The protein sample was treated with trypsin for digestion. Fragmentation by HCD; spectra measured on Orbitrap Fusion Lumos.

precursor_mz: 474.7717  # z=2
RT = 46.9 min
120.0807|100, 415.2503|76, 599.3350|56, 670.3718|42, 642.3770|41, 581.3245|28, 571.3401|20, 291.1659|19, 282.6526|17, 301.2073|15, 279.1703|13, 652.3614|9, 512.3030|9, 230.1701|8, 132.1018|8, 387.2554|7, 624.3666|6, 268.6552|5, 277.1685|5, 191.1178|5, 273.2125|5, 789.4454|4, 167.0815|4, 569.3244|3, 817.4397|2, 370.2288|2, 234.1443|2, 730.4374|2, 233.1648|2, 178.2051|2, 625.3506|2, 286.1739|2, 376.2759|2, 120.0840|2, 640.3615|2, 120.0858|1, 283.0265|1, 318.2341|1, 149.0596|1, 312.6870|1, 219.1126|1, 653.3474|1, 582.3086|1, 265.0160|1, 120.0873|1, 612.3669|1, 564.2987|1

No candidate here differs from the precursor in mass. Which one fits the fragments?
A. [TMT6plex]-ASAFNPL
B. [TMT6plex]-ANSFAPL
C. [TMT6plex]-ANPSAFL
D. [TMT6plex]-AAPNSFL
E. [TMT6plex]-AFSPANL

The answer is [TMT6plex]-ANPSAFL, option C.

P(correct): 0.99
Peak assignments:
120.0807 → imm F
415.2503 → b2
599.3350 → b4
670.3718 → b5
642.3770 → a5
581.3245 → b4-H2O
571.3401 → a4
301.2073 → b1
279.1703 → y2
652.3614 → b5-H2O
512.3030 → b3
230.1701 → tag ion
132.1018 → y1
387.2554 → a2
191.1178 → AF-CO internal
273.2125 → a1
789.4454 → a6
817.4397 → b6
219.1126 → AF internal
653.3474 → b5-NH3
582.3086 → b4-NH3